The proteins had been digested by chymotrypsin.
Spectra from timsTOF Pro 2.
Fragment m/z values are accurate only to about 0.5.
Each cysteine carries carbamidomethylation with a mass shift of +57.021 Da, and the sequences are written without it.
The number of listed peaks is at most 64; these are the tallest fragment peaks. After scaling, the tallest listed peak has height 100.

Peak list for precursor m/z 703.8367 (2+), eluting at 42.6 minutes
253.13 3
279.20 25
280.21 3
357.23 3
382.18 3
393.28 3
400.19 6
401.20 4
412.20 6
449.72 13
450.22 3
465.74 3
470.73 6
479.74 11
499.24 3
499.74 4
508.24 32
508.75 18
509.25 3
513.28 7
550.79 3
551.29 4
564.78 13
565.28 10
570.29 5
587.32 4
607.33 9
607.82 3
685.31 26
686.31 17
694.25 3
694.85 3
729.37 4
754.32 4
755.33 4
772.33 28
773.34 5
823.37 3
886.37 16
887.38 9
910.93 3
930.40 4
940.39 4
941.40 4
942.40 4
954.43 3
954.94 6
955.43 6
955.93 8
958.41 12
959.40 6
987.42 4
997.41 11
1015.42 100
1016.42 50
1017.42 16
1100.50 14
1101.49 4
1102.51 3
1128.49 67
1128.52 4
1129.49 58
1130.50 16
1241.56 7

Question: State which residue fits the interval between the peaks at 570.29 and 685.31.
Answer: That is a gap of 115.02, so it matches aspartate (D) (residue mass 115.03).

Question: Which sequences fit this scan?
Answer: HDFLGDSWGILF, probability 99%

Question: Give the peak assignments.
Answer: y2 = 279.20; b2 = 253.13; b3 = 400.19; b4 = 513.28; b5 = 570.29; b6 = 685.31; b7 = 772.33; b8 = 958.41; b8++ = 479.74; b9 = 1015.42; b9++ = 508.24; b10 = 1128.49; b10++ = 564.78; b11 = 1241.56; b3-H2O = 382.18; b7-H2O = 754.32; b8-H2O = 940.39; b9-H2O = 997.41; a8 = 930.40; a9 = 987.42; a10 = 1100.50; precursor-H2O++ = 694.85; b7 M+1 = 773.34; b8 M+1 = 959.40; b9 M+1 = 1016.42

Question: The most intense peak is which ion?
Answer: The annotation at m/z 1015.42 is b9, which stands for the first 9 residues (HDFLGDSWG), charge 1+.

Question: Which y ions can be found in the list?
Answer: y2.

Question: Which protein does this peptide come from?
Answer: Peroxiredoxin-6 (PRDX6, P30041), residues 26 to 37.

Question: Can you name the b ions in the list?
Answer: b2, b3, b4, b5, b6, b7, b8, b9, b10 and b11.